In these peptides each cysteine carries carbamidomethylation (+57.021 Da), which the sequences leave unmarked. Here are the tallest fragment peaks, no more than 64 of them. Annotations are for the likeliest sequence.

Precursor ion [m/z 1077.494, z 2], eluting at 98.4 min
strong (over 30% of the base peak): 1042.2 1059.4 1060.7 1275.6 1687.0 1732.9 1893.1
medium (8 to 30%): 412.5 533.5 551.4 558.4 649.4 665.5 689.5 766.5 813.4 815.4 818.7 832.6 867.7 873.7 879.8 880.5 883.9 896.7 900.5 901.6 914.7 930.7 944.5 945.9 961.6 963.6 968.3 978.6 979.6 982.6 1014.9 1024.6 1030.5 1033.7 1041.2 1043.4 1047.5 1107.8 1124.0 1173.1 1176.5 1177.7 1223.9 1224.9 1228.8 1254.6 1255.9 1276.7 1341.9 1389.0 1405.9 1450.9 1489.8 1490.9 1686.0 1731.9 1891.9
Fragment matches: 551.4 (y4), 813.4 (y6), 900.5 (y7), 1047.5 (y8), 1176.5 (y9), 1275.6 (y10), 1489.8 (y12), 1686.0 (y14), 665.5 (b8), 766.5 (b9), 978.6 (b11), 1107.8 (b12), 1341.9 (b14), 1731.9 (b17), 1891.9 (b18), 1030.5 (y8-NH3), 1276.7 (y10 M+1), 1490.9 (y12 M+1)
Possible sequences:
  GGPEGAPVTIVEFSDFQCPF - 99%
Elemental formula: C98H140N22O31S; Calculated monoisotopic mass: 2152.9776 Da; Explained intensity: 26%; Protein match: Lipoprotein (MXAN_4966, Q1D2K1); Species: Myxococcus xanthus; Observed mass: 2152.973 Da; Specificity: one end was not made by the enzyme

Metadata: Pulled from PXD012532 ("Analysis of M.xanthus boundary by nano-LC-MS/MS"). Biological source: Myxococcus xanthus DK 1622. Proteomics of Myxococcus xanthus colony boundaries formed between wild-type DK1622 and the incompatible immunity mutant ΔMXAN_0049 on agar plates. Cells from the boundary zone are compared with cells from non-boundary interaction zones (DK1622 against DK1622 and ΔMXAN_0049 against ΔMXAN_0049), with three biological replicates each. The sample: strain: DK1622; material: colony cells from interaction zone; medium: CTT agar (1.5%); pairing: wild type with wild type (non-boundary); genotype: wild type. Digestion enzyme: trypsin. These are CID spectra acquired on LTQ Orbitrap Velos. Fragment tolerance: 0.5 m/z.